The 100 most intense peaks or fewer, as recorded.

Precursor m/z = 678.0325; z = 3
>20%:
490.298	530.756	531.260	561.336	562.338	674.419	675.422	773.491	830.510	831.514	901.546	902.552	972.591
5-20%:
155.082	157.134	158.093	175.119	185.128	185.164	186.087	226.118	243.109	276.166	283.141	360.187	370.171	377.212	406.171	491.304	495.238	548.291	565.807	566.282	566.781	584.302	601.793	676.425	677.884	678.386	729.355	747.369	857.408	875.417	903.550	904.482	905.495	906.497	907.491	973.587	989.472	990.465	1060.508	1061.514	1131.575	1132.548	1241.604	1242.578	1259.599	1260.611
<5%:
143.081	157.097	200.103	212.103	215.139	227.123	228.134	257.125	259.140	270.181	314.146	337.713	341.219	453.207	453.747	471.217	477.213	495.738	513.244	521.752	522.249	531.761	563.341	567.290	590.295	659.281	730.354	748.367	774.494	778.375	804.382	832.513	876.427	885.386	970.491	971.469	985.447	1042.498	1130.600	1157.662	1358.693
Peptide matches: {"GPQSTIYGANAAAGVIAITTR": "99%"}
Formula: C88H146N26O29
Monoisotopic mass: 2031.0749 Da
Cleavages seen: 19 of 20
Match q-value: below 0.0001
Protein: TonB-dependent receptor (Pden_4382, A1BAA2)
Location: 136-156
Assigned peaks: {"143.081": "int. AA", "155.082": "b2", "157.097": "int. GV", "157.134": "int. IA-CO", "158.093": "y1-NH3", "175.119": "y1", "185.128": "int. IA", "186.087": "int. AN", "200.103": "int. AAG", "215.139": "int. TI", "226.118": "int. PQ", "227.123": "int. PQ+i", "228.134": "int. AGV", "243.109": "int. GAN", "257.125": "int. ANA", "259.140": "y2-NH3", "270.181": "int. GVI", "276.166": "y2", "283.141": "b3", "314.146": "int. GANA", "337.713": "y6²⁺", "341.219": "int. AGVI", "360.187": "y3-NH3", "370.171": "b4", "377.212": "y3", "406.171": "int. YGAN", "453.207": "b5-H2O", "471.217": "b5", "490.298": "y4", "491.304": "y4+i", "561.336": "y5", "562.338": "y5+i", "563.341": "y5+2i", "584.302": "b6", "674.419": "y6", "675.422": "y6+i", "676.425": "y6+2i", "729.355": "b7-H2O", "730.354": "b7-H2O+i", "747.369": "b7", "748.367": "b7+i", "773.491": "y7", "774.494": "y7+i", "804.382": "b8", "830.510": "y8", "831.514": "y8+i", "832.513": "y8+2i", "857.408": "b9-H2O", "875.417": "b9", "876.427": "b9+i", "901.546": "y9", "902.552": "y9+i", "903.550": "y9+2i", "971.469": "b10-H2O", "972.591": "y10", "973.587": "y10+i", "989.472": "b10", "1042.498": "b11-H2O", "1060.508": "b11", "1061.514": "b11+i", "1157.662": "y12", "1241.604": "b14-H2O", "1242.578": "b14-NH3", "1259.599": "b14", "1260.611": "b14+i"}

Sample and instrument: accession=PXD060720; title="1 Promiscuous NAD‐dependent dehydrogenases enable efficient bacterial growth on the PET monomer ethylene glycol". The sample was prepared from Paracoccus denitrificans SD1. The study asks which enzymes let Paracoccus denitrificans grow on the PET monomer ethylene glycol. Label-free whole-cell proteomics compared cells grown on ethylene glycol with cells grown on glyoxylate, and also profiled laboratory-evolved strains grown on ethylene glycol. Recorded for this sample: material: cells. The digest was prepared with trypsin. Instrument used: Orbitrap Exploris 480. Fragmentation used: HCD.